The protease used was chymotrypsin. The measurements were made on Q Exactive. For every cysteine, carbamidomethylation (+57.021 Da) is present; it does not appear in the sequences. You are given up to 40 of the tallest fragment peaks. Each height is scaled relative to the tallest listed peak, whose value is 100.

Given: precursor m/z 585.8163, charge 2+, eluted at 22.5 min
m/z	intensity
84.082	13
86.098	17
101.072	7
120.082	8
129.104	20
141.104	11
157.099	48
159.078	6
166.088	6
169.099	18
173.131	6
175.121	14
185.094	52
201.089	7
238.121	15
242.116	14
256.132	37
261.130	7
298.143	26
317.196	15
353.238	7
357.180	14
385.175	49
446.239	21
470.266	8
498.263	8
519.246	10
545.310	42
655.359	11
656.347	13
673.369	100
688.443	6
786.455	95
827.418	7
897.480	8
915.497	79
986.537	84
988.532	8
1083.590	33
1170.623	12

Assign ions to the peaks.
y1+ +R = 175.121, y3+ +AA = 317.196, y4+ +E = 446.239, y5+ +V = 545.310, y6+ +Q = 673.369, y7+ +I = 786.455, y8+ +E = 915.497, y9+ +A = 986.537, y10+ +P = 1083.590, b2+ +SP = 185.094, b3+ +A = 256.132, b4+ +E = 385.175, b5+ +I = 498.263, y6-H2O+ = 655.359, y6-NH3+ = 656.347, y8-H2O+ = 897.480, b3-H2O+ = 238.121, a2+ = 157.099, a4+ = 357.180, a5+ = 470.266, precursor+ = 1170.623, internal-PA-CO = 141.104, internal-PA = 169.099, internal-AE = 201.089, internal-PAE = 298.143, imm L/I = 86.098, imm Q = 101.072

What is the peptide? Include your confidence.
SPAEIQVEAAR, confident, 99%

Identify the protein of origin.
AP2 domain class transcription factor (AP2D6, D5L0Z0), residues 105 to 115; number of other genes with the same peptide: 2.